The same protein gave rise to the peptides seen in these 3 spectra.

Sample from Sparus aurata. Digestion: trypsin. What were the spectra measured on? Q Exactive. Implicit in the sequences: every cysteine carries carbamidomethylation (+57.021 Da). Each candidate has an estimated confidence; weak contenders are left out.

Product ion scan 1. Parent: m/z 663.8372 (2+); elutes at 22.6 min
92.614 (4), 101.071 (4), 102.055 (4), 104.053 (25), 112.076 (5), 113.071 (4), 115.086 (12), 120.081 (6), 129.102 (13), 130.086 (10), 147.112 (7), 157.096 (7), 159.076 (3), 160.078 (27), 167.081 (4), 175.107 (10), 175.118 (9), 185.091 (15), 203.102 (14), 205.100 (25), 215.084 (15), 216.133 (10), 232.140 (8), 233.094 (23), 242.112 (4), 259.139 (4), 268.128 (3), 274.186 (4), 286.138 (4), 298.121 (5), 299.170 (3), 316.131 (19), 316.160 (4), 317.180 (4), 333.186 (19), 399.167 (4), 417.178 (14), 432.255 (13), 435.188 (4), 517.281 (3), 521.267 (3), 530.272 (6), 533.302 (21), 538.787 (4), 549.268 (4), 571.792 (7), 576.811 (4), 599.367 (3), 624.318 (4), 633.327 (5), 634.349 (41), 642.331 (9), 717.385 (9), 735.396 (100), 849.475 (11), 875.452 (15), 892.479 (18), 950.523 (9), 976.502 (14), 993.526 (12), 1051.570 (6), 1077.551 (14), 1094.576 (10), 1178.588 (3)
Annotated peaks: y1 +R 175.118, y2 +G 232.140, y3 +T 333.186, y4 +V 432.255, y5 +T 533.302, y6 +T 634.349, y7 +T 735.396, y8 +R[Deamidated] 892.479, y9 +T 993.526, y10 +T 1094.576, b2 +MT 233.094, b4 +TT 435.188, y3-17 316.160, y7-18 717.385, y8-17 875.452, y9-17 976.502, y10-17 1077.551, y10-18^2 538.787, y11-17 1178.588, b2-18 215.084, b3-18 316.131, b4-18 417.178, a2 205.100, internal TG 159.076, internal TT-28 175.107, internal TT-18 185.091, internal TT 203.102, internal TR[Deamidated] 259.139, M immonium 104.053
Candidate: MTTTR[Deamidated]TTTVTGR (very likely)

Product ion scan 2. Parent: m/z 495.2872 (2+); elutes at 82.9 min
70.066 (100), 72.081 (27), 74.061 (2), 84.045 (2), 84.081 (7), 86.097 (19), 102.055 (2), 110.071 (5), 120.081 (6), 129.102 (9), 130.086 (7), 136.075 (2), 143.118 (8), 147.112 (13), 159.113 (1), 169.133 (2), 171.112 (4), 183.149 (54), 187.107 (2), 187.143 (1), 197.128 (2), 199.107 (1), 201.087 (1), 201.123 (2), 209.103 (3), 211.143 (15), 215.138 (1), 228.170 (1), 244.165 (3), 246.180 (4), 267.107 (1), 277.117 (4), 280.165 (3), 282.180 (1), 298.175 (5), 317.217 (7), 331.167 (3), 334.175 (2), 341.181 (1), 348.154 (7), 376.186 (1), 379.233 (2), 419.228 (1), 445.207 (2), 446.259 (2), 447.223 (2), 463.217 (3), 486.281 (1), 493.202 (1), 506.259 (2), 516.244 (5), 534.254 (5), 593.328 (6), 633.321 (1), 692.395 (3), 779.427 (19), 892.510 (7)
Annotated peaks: y1 +K 147.112, y2 +V 246.180, y3 +A 317.217, y4 +E 446.259, y5 +F 593.328, y6 +V 692.395, y7 +S 779.427, y8 +L 892.510, b2 +PL 211.143, b3 +S 298.175, y1-18 129.102, y1-17 130.086, y2-18 228.170, b3-18 280.165, b4-18 379.233, a2 183.149, p-18^2 486.281, internal AV-28 143.118, internal SV-28 159.113, internal AV 171.112, internal SV 187.107, internal EA 201.087, internal LS 201.123, internal FE 277.117, internal SVF 334.175, internal FEA 348.154, internal VFE 376.186, internal VFEA 447.223, internal SVFE 463.217, P immonium 70.066, V immonium 72.081, E-18 immonium 84.045, K-17 immonium 84.081, L/I immonium 86.097, E immonium 102.055, F immonium 120.081
Candidate: PLSVFEAVK (near certain)

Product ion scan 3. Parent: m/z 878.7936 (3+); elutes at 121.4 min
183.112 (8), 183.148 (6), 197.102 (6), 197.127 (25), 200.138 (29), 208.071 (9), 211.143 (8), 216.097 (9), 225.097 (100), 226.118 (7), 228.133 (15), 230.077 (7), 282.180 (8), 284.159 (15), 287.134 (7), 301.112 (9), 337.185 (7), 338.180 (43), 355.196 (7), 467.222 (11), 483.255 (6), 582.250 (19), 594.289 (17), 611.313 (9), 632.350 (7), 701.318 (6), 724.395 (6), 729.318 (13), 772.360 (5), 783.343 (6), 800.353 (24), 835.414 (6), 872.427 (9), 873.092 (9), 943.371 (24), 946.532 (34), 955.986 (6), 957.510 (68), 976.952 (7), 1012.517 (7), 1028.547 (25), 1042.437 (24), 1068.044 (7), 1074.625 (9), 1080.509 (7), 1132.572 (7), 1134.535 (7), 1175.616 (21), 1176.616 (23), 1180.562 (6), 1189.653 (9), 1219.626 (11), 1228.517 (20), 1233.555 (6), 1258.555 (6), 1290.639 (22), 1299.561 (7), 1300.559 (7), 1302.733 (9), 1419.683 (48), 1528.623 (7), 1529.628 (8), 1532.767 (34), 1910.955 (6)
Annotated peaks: y8 946.532, y9 +K 1074.625, y10 +D 1189.653, y11 +L 1302.733, y16 1910.955, y16^2 955.986, y17^2 +L 1012.517, y21^2 1219.626, b2 +PV 197.127, b3 +S 284.159, b4 +A 355.196, b5 +Q 483.255, b6 +Q 611.313, b7 +L 724.395, b11 1233.555, y18-17^2 1068.044, b4-18 337.185, b6-17 594.289, internal SAQ 287.134
Candidate: PVSAQQLYECGVLDKPTFNQLVK (near certain)

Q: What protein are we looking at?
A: Desmoplakin b (LOC115591463, A0A671W225).